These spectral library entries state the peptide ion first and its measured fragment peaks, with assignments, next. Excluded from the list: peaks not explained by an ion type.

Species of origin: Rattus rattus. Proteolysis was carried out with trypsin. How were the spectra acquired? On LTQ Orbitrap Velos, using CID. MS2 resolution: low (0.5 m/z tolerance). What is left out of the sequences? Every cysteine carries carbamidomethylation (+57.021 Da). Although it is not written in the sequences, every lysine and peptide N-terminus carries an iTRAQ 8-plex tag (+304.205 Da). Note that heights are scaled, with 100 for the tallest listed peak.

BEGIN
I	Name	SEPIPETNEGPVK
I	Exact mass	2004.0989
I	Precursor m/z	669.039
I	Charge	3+
Mass | norm. int. | assignment
324.4 | 8 | y3++
352.9 | 7 | y4++
392.4 | 2 | b1
451.4 | 32 | y1
452.4 | 4 | y1 isotope
521.3 | 11 | b2
525.0 | 4 | y7++
550.4 | 4 | y2
629.3 | 28 | y9-H2O++ or y9-NH3++
638.1 | 48 | y9++
647.5 | 8 | y3
704.5 | 36 | y4
705.5 | 12 | y4 isotope
731.5 | 100 | b4
732.5 | 28 | b4 isotope
778.1 | 7 | b12++
807.6 | 2 | y12++
833.6 | 5 | y5
957.6 | 7 | b6
958.6 | 3 | b6 isotope
1058.7 | 6 | b7
1059.6 | 2 | b7 isotope
1172.7 | 2 | b8
1301.7 | 4 | b9
1302.6 | 2 | b9 isotope
1358.7 | 5 | b10
1359.8 | 3 | b10 isotope
END
Confidence: 99%

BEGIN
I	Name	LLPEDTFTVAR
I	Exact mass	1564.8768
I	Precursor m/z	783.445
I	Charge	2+
Mass | norm. int. | assignment
390.4 | 8 | a1
418.4 | 56 | b1
419.4 | 6 | b1 isotope
503.4 | 9 | a2
531.4 | 37 | b2
532.5 | 7 | b2 isotope
694.5 | 34 | y6
695.5 | 9 | y6 isotope
757.6 | 2 | b4
809.5 | 6 | y7
810.6 | 2 | y7 isotope
872.6 | 14 | b5
873.6 | 5 | b5 isotope
938.6 | 4 | y8
1017.6 | 3 | y9-H2O
1035.6 | 100 | y9
1036.6 | 48 | y9 isotope
1130.7 | 2 | y10-H2O
1148.7 | 49 | y10
1149.6 | 27 | y10 isotope
1203.7 | 2 | b8-H2O
END
Confidence: 99%

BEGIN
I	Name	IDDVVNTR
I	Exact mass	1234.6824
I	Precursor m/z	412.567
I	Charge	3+
Mass | norm. int. | assignment
175.2 | 2 | y1
245.3 | 12 | y4++
276.3 | 4 | y2
294.9 | 5 | y5++
365.3 | 4 | b4-H2O++
372.3 | 5 | y3-H2O
374.5 | 52 | b4++
390.3 | 35 | y3
391.3 | 2 | y3 isotope
418.4 | 17 | b1
419.5 | 2 | b1 isotope
424.0 | 18 | b5++
471.4 | 9 | y4-H2O
489.4 | 100 | y4
490.3 | 19 | y4 isotope
533.4 | 6 | b2
588.4 | 4 | y5
589.5 | 1 | y5 isotope
648.4 | 46 | b3
649.4 | 8 | b3 isotope
703.5 | 2 | y6
729.5 | 3 | b4-H2O
747.5 | 22 | b4
748.5 | 6 | b4 isotope
818.5 | 2 | y7
END
Confidence: 99%

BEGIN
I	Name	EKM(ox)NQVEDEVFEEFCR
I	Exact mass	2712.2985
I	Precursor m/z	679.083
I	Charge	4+
Mass | norm. int. | assignment
335.2 | 8 | y2
434.2 | 3 | b1
444.3 | 13 | y6++
482.2 | 26 | y3
483.2 | 6 | y3 isotope
611.3 | 37 | y4
612.3 | 8 | y4 isotope
722.4 | 3 | y5-H2O
740.4 | 32 | y5
741.5 | 12 | y5 isotope
742.5 | 16 | b7++
793.9 | 10 | y12++
799.8 | 8 | b8++
864.6 | 82 | b9++
887.4 | 43 | y6
888.4 | 18 | y6 isotope
914.2 | 100 | b10++
986.5 | 5 | y7
987.7 | 19 | b11++
1052.2 | 7 | b12++
1116.8 | 14 | b13++
END
Confidence: 99%